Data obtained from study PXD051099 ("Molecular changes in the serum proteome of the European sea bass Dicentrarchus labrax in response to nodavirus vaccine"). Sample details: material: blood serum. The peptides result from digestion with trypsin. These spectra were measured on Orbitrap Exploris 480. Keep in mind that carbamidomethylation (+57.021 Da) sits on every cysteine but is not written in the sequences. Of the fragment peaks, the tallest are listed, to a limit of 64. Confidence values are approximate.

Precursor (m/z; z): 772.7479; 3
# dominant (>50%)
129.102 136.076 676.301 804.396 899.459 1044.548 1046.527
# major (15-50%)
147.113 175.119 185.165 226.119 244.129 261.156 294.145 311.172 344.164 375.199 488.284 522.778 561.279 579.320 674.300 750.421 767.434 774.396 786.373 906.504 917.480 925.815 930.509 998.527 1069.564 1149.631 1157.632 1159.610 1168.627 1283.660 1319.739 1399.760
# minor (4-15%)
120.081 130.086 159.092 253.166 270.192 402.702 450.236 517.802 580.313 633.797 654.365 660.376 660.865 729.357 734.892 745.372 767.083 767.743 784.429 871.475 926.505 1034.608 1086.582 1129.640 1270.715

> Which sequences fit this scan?
LRPASQ[Deamidated]LYNIIEIKDANSNR
How sure: high

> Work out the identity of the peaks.
136.076	immonium Y
175.119	y1
244.129	KD internal
253.166	b2-NH3
270.192	b2
402.702	y7^2
450.236	y8-H2O^2
522.778	b9^2
561.279	y5
579.320	b10^2
580.313	y10^2
676.301	y6
750.421	b7-NH3
804.396	y7
917.480	y8
930.509	b8
1044.548	b9
1046.527	y9
1129.640	a10
1157.632	b10
1159.610	y10
1270.715	b11
1399.760	b12